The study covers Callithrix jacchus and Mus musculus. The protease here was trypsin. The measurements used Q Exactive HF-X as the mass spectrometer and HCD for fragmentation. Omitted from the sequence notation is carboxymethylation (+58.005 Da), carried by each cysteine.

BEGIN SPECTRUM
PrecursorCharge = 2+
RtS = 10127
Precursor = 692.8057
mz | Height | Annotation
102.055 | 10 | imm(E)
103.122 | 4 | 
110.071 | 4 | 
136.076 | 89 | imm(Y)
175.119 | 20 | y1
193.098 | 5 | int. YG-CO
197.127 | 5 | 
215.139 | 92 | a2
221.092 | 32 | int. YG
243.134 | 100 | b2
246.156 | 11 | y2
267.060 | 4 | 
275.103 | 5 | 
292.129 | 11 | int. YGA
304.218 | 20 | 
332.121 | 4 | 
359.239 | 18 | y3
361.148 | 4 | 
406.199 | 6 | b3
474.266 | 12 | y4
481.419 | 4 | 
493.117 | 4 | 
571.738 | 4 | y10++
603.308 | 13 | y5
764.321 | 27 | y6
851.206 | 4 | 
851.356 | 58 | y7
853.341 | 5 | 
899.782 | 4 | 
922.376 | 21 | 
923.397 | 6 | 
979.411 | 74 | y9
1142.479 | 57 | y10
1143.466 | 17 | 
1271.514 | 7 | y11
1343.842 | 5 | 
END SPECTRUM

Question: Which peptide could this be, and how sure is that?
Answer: {"LEYGASCEDIAR": "99%"}